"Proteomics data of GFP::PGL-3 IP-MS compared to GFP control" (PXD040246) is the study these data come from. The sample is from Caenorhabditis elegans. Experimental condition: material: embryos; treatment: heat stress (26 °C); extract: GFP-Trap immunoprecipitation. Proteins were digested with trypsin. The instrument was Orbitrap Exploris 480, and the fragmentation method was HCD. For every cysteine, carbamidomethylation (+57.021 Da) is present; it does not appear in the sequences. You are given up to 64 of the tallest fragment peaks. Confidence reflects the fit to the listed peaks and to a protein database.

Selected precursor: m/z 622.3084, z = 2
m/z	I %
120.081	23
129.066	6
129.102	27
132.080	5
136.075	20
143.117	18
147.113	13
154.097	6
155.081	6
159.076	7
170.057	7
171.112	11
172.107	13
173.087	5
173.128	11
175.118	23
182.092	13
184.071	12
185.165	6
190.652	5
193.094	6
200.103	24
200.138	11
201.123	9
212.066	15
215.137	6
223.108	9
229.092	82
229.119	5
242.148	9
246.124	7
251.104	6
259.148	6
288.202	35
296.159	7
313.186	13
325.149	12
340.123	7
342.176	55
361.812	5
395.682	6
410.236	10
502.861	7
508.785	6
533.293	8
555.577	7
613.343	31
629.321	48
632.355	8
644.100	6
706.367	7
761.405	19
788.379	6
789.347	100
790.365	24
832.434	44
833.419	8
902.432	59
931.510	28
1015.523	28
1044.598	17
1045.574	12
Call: NNLICPEDLR
Confidence: almost certain, 99%
Not ruled out: -
Modified residues: only the fixed ones
Chemical formula: C51H86N16O18S
Theoretical neutral mass: 1242.6027 Da
Share of listed intensity explained: 45%
Cleavages seen: 6 of 9
Protein: CID domain-containing protein (rif-1.1, Q9XVR0)
Location: 154-163
Neutral mass: 1242.602 Da
Fragment annotation: 789.347 (y_6); 229.092 (b_2); 902.432 (y_7); 342.176 (b_3); 629.321 (y_5); 288.202 (y_2); 1015.523 (y_8); 175.118 (y_1); 212.066 (b_2-NH3); 325.149 (b_3-NH3); 201.123 (int DL-CO); 229.119 (int DL)